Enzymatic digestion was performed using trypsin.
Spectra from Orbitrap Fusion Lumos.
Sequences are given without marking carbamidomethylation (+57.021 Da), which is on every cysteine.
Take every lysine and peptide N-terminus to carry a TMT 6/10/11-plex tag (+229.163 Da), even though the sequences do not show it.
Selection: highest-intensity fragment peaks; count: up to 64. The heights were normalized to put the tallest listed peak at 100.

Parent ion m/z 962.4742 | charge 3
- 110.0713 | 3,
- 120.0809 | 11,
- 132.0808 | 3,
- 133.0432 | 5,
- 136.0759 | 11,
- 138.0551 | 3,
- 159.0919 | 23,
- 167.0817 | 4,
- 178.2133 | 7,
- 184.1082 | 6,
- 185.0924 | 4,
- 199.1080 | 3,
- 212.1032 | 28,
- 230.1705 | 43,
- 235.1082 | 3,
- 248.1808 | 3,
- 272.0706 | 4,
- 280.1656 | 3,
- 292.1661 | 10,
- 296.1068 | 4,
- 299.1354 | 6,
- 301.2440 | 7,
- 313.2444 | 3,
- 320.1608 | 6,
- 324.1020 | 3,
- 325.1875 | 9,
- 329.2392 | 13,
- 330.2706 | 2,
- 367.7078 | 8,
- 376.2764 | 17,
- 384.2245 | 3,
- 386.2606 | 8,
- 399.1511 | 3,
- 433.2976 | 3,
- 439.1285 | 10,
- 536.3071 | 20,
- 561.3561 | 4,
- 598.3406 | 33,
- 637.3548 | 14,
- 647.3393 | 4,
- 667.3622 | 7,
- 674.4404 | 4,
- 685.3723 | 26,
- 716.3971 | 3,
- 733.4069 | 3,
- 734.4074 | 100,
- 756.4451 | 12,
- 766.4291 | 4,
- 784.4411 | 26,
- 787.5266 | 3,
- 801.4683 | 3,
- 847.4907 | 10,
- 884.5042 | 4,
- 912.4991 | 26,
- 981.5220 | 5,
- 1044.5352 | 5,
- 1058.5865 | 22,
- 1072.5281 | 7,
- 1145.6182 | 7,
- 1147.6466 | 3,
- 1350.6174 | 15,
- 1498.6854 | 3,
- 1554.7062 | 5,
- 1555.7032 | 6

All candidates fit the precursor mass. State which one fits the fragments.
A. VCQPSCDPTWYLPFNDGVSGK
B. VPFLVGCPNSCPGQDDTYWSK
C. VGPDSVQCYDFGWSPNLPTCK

C fits best.

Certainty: almost certain
Fragment matches: 734.4074 [y4], 230.1705 [tag ion], 598.3406 [b4], 212.1032 [int(PN)], 912.4991 [b7], 784.4411 [b6], 685.3723 [b5], 159.0919 [W immonium], 1058.5865 [y7], 536.3071 [y2], 376.2764 [y1], 1350.6174 [b10], 637.3548 [y3], 329.2392 [b1], 756.4451 [a6], 136.0759 [Y immonium], 120.0809 [F immonium], 439.1285 [int(CYD)], 847.4907 [y5], 325.1875 [int(PNL)], 367.7078 [y4++], 386.2606 [b2], 301.2440 [a1], 1072.5281 [b8], 1145.6182 [y8], 667.3622 [b5-H2O], 184.1082 [int(PN-CO)], 299.1354 [int(SPN)], 1555.7032 [b12 iso1], 1554.7062 [b12], 133.0432 [C(cam) immonium], 1044.5352 [a8], 296.1068 [int(CY-CO)], 185.0924 [int(SP)], 167.0817 [int(SP-H2O)], 766.4291 [b6-H2O], 884.5042 [a7], 716.3971 [y4-H2O], 324.1020 [int(CY)], 199.1080 [int(PT)]